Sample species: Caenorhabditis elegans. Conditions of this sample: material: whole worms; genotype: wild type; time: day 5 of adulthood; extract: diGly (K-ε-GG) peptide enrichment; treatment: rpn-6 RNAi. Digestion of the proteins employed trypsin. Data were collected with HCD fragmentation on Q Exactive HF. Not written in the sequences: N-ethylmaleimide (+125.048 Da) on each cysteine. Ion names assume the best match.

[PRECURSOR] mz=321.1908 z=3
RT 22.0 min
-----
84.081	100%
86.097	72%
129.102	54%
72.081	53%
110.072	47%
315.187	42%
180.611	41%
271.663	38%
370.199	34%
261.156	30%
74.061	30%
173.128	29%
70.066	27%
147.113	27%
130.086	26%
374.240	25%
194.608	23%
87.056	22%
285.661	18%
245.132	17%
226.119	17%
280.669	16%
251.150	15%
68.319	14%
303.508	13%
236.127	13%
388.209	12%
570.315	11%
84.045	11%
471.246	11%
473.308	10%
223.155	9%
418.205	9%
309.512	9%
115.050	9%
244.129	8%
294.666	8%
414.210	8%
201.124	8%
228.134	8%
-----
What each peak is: {"y1 +K": 147.113, "y1²⁺": 74.061, "y2 +N": 261.156, "y3 +I": 374.240, "y4 +V": 473.308, "b2 +HI": 251.150, "b3 +H": 388.209, "b3²⁺": 194.608, "b4²⁺ +T": 245.132, "b5²⁺ +V": 294.666, "y1-H2O": 129.102, "y1-NH3": 130.086, "y2-NH3": 244.129, "b3-H2O": 370.199, "b4-H2O": 471.246, "b4-H2O²⁺": 236.127, "b5-H2O": 570.315, "b5-H2O²⁺": 285.661, "a2": 223.155, "parent-H2O³⁺": 315.187, "int TV-CO": 173.128, "int TV": 201.124, "int IN": 228.134, "Imm-V": 72.081, "Imm-K-NH3": 84.081, "Imm-L/I": 86.097, "Imm-N": 87.056, "Imm-H": 110.072}
Best match: HIHTVINK
Confidence in the match: almost certain, 99%
Mods: none | Elemental formula: C43H72N14O11 | Error: +0.1 ppm | Explained intensity: 78% | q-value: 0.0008 | Protein's organism: Caenorhabditis elegans | Measured neutral mass: 960.551 Da | Order not fixed by the main ion series: H1-I2